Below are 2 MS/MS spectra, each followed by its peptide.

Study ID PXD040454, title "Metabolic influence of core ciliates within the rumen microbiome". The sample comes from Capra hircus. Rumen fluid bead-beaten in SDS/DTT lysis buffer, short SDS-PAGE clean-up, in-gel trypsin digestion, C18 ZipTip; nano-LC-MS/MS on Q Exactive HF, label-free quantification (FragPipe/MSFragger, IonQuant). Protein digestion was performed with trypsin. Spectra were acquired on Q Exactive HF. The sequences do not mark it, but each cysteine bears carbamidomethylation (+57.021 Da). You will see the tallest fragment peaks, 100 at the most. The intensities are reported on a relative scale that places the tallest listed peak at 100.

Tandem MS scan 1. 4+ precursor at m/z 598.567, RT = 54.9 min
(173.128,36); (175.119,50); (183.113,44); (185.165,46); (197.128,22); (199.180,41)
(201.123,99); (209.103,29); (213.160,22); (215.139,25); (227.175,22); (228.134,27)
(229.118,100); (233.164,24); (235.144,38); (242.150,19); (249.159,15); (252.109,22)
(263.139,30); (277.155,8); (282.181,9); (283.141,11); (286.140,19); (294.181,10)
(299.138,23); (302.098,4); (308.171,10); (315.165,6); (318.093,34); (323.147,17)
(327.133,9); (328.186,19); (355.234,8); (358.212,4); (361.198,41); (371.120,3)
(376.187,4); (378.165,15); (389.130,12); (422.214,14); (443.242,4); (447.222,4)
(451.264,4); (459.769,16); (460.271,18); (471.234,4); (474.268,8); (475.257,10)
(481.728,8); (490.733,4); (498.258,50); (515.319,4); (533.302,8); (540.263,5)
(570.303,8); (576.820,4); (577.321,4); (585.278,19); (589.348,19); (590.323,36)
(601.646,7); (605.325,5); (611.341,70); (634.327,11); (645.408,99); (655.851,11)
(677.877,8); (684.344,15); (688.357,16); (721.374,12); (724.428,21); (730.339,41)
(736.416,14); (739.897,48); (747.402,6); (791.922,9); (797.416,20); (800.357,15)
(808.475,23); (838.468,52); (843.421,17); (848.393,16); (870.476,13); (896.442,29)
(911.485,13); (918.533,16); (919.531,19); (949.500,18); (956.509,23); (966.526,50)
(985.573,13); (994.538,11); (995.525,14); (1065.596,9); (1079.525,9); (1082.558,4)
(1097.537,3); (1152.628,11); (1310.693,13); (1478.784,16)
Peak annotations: 175.119: y1, 361.198: y2, 498.258: y3, 611.341: y4, 724.428: y5, 242.150: y5+++, 838.468: y6, 966.526: y7, 1065.596: y8, 533.302: y8++, 1152.628: y9, 576.820: y9++, 1310.693: y11, 655.851: y11++, 1478.784: y13, 739.897: y13++, 688.357: y18+++, 721.374: y19+++, 229.118: b2, 328.186: b3, 590.323: b5, 949.500: y7-NH3, 475.257: y7-NH3++, 201.123: a2, 797.416: precursor+++, 283.141: internal-NPA, 308.171: internal-VAH, 315.165: internal-SVQ, 323.147: internal-AHN, 378.165: internal-DVY, 422.214: internal-VAHN, 471.234: internal-YVAH, 577.321: y9++ isotope
Likeliest peptide: LDVYVAHNPAGTSVQNILHWR selected as M+1 - good, 85% / LDVYVAHN[Deamidated]PAGTSVQNILHWR - speculative, 15%
Calculated mass: 2389.2291 Da
Source protein: Lipase (LOC108634714, A0A452DKW6)
Taxon: Capra hircus
Order taken from the database: L1-D2, Y4-V5, A6-N8, P9-A10, G11-T12

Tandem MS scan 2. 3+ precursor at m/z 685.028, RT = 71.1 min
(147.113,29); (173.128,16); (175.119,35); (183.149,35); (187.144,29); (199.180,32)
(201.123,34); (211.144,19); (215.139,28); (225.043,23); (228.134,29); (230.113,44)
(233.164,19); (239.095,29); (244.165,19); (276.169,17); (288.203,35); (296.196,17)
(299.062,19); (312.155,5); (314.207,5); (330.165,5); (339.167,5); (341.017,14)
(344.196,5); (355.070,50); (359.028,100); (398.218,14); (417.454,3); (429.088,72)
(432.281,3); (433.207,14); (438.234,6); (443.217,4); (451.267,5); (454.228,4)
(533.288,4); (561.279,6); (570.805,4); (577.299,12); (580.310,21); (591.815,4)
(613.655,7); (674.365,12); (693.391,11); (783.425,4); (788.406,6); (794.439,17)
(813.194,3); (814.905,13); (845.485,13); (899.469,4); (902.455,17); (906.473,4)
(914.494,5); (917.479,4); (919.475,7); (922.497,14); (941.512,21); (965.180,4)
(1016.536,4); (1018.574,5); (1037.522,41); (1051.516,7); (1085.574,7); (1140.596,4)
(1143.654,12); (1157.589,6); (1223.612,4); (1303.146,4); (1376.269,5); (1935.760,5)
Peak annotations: 175.119: y1, 288.203: y2, 451.267: y3, 580.310: y4, 693.391: y5, 794.439: y6, 922.497: y7, 1037.522: y8, 398.218: b3, 561.279: b4, 674.365: b5, 788.406: b6, 902.455: b7, 443.217: b7-NH3++, 533.288: a4
Likeliest peptide: LHFYLNNIDQTLEYLR selected as M+1 - firm, 99%
Calculated mass: 2051.0476 Da
Order taken from the database: L1-F3